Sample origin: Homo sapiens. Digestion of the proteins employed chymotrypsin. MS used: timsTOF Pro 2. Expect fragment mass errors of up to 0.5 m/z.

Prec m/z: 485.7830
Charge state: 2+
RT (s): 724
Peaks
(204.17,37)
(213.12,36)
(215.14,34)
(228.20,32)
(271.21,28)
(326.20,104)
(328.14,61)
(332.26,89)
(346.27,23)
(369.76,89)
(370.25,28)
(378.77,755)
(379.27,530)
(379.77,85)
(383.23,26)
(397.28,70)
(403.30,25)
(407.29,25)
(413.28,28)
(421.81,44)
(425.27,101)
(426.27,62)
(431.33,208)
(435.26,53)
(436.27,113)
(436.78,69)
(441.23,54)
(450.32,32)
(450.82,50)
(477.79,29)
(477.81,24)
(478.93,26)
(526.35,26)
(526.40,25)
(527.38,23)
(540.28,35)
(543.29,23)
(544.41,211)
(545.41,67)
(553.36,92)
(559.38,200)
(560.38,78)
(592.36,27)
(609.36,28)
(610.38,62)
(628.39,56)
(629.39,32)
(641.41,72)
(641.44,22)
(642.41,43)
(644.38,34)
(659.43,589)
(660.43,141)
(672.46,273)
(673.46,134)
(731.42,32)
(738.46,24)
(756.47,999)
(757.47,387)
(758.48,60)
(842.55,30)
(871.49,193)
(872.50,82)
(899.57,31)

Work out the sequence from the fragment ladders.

A precursor at m/z 485.7830 with charge 2+ means a neutral mass of 969.551 Da.

Take water plus a proton (19.018) as the start and read the y series from the C-terminus:
y2 204.17: +185.15 = perhaps A + N, or G + K/Q (order unknown)
y3 332.26: +128.09 = K/Q
y4 431.33: +99.07 = V
y5 544.41: +113.08 = L/I
y6 659.43: +115.02 = D
y7 756.47: +97.04 = P
y8 871.49: +115.02 = D
How far from the last y ion to MH+? 99.07 = V

b series read N-terminus first; origin at a proton (1.007):
b2 215.14: +214.13 = perhaps D + V, or L/I + T (order unknown)
b ion 540.28: +325.14 = residues left unassigned

These singly charged ions give only part of the sequence: VDPDLV(K/Q){185.15}. Leu and Ile weigh the same, so both are written L.

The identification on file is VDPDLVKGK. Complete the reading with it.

GK weighs 185.116, for the gap of 185.15.
The whole peptide comes to 969.549 Da, against 969.551 measured.

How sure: very strong, 99%
Peak identities:
y2 204.17
b2 215.14
y3 332.26
y7-18(2+) 369.76
y7(2+) 378.77
y4 431.33
y8(2+) 436.27
y5-18 526.35
b5 540.28
y5 544.41
y5+i 545.41
y6-18 641.41
y6 659.43
y6+i 660.43
y7-18 738.46
y7 756.47
y7+i 757.47
y8 871.49
y8+i 872.50